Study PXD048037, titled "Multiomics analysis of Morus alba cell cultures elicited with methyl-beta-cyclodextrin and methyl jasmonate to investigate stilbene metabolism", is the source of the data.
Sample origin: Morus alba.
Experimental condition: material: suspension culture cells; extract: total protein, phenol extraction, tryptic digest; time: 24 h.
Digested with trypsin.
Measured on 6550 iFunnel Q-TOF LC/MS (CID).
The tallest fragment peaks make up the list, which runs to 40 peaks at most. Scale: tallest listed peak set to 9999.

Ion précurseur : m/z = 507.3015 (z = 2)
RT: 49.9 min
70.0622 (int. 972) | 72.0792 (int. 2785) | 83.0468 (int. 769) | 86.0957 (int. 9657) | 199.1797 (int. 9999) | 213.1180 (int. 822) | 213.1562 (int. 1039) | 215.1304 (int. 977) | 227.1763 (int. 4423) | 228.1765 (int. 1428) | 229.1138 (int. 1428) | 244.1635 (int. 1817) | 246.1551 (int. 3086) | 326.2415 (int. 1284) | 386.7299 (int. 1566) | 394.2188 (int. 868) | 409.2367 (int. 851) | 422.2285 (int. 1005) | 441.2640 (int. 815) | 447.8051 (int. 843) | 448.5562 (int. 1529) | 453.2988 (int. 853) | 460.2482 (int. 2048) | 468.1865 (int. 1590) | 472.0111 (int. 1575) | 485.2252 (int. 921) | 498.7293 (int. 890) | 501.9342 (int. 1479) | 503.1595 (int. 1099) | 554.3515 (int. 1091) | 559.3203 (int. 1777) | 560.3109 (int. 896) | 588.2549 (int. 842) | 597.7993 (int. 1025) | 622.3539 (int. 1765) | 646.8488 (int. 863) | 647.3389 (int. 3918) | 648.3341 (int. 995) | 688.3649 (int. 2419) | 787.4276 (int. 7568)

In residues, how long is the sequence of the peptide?
Number of residues: 9.

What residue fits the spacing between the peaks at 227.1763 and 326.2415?
Delta = 99.0652; match: valine (V) (residue mass 99.0684).

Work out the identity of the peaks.
72.08 = imm. V, 86.10 = imm. L/I, 199.18 = a2, 227.18 = b2, 246.16 = y2, 326.24 = b3, 394.22 = y7²⁺, 460.25 = y4, 554.35 = b5, 559.32 = y5, 688.36 = y6, 787.43 = y7

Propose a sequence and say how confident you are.
LIVEVVDAR - confident, 99%

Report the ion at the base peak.
m/z 199.1797 corresponds to a2, i.e. the first 2 residues (LI), charge 1+, minus CO.

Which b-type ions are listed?
b2, b3 and b5.

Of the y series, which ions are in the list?
y2, y4, y5, y6 and y7.

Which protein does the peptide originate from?
C2 and GRAM domain-containing protein (L484_014728, W9QPG7, Morus notabilis), residues 8 to 16.